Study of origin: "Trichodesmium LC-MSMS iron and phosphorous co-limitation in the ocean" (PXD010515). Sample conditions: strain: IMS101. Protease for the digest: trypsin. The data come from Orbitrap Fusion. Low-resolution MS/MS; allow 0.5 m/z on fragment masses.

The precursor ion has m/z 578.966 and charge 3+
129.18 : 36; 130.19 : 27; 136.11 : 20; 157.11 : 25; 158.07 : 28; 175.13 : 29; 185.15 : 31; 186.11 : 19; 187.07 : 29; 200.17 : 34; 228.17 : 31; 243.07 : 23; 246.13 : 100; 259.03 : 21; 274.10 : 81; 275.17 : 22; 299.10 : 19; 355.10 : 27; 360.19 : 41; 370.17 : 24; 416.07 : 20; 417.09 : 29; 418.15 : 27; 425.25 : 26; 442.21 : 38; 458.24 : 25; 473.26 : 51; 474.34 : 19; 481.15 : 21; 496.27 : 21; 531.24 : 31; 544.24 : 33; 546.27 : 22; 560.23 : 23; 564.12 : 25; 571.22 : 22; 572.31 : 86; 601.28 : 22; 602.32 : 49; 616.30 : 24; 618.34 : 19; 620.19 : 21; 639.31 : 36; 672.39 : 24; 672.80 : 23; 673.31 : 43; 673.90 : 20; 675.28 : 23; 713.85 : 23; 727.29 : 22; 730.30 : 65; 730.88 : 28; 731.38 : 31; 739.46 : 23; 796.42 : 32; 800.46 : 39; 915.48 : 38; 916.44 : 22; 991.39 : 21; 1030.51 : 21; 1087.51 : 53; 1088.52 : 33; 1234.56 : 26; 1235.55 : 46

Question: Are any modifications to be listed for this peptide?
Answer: The answer is no.

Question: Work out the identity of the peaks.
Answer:
246.13	a_2
572.31	y_5
274.10	b_2
1087.51	y_10
473.26	y_4
360.19	y_3
800.46	y_7
915.48	y_8
1088.52	y_10 M+1
544.24	y_10 2+
175.13	y_1
187.07	b_3 2+
158.07	y_1-NH3
355.10	b_3-H2O
1234.56	y_11
458.24	y_8 2+
157.11	y_1-H2O
672.80	y_12-H2O 2+
916.44	y_8 M+1
1030.51	y_9
474.34	y_4 M+1

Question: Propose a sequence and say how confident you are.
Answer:
  SWVQFGDDEVVLGKR - very high, 99%

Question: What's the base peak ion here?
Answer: m/z 246.13 represents a_2, namely the first 2 residues (SW), charge 1+, minus CO.

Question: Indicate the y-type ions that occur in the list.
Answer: y1, y3, y4, y5, y7, y8, y9, y10 and y11.